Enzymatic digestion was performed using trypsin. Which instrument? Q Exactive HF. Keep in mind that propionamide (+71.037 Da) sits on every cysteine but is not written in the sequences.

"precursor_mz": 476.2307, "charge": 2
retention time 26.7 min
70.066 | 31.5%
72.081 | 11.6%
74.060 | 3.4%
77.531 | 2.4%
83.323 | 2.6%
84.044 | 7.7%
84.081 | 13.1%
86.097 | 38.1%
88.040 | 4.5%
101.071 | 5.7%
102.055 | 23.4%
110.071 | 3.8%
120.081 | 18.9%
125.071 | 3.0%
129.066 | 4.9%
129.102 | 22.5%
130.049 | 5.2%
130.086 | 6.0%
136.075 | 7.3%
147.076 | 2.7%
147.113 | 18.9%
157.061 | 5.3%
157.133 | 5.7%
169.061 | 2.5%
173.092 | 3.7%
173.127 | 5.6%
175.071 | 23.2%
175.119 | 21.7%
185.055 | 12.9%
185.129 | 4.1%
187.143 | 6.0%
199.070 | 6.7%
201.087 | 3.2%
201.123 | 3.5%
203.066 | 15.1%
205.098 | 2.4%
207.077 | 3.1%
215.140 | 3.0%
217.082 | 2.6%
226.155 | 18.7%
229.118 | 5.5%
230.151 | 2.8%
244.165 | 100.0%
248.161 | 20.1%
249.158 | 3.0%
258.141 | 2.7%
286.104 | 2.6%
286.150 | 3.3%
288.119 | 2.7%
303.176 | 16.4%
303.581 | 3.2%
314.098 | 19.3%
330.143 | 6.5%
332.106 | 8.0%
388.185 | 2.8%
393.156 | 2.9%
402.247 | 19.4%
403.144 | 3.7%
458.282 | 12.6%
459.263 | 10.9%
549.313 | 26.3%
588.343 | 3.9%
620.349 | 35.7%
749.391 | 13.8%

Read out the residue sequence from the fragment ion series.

Neutral mass 950.447 Da (precursor m/z 476.2307, 2+).

y series (read from the C-terminus; start 19.018, water plus a proton):
y1 175.119: +156.101 = R
y2 303.176: +128.057 = Q
y3 402.247: +99.071 = V
y4 549.313: +147.066 = F
y5 620.349: +71.036 = A
y6 749.391: +129.042 = E
What is left from the last y ion to MH+: 202.06 = perhaps A + M, or D + S (order unknown)

b-ion series, N-terminus onward, starting at 1.007 (a proton):
b2 203.066: +202.059 = perhaps A + M, or D + S (order unknown)
b3 332.106: +129.040 = E
b4 403.144: +71.038 = A

What the steps support is [202.059 Da]EAFVQR; they leave the rest open.

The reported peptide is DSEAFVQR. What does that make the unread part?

202.059 Da is DS, whose residues add up to 202.059.
Whole peptide: calculated 950.446 Da, measured 950.447.

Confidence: 99%
Peak annotations:
y1 175.119
y2 303.176
y3 402.247
y4 549.313
y5 620.349
y6 749.391
b2 203.066
b3 332.106
b4 403.144
y2-NH3 286.150
b2-H2O 185.055
b3-H2O 314.098
a1 88.040
a2 175.071
internal SEA 288.119
imm V 72.081
imm E-H2O 84.044
imm Q 101.071
imm E 102.055
imm F 120.081